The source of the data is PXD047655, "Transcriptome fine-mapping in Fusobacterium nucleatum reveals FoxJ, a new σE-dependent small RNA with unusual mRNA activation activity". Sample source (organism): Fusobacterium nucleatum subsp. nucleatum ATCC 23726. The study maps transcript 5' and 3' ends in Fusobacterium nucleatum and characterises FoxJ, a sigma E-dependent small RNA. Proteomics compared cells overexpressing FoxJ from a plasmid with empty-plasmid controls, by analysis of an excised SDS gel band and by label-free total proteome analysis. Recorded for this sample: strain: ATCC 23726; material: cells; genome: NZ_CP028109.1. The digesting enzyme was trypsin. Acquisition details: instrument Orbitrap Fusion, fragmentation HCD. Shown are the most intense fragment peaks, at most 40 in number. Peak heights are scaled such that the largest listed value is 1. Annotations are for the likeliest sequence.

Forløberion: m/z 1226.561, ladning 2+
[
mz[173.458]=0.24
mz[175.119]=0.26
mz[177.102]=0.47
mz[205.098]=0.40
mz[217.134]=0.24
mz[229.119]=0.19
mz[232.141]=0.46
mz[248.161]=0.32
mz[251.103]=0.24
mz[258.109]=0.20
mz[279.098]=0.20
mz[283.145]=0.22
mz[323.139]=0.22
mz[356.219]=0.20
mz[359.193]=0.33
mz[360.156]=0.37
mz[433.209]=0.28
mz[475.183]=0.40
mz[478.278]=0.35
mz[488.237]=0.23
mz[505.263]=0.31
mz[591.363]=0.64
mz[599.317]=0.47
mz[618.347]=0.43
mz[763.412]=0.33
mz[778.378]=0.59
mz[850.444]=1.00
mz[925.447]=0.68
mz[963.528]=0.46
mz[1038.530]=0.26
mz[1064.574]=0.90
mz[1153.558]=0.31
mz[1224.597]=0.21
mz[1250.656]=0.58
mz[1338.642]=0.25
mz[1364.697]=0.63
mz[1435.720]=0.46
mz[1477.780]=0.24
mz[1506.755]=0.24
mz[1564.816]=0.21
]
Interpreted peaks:
248.161,y_2
505.263,y_4
618.347,y_5
778.378,y_6
925.447,y_7
1038.530,y_8
1153.558,y_9
1224.597,y_10
1338.642,y_11
205.098,b_2
433.209,b_4
359.193,y_3-H2O
488.237,y_4-NH3
177.102,a_2
Sequence: GFLDYFNEQNADIFC[Carbamidomethyl]LQETK
Certainty: 99%
Chemical formula: C110H158N26O36S
Calculated monoisotopic mass: 2451.1053 Da
Explained intensity: 34%
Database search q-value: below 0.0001
Protein: Exodeoxyribonuclease III (xth, D5RE30)
Protein positions: 18-37
Measured neutral mass: 2451.107 Da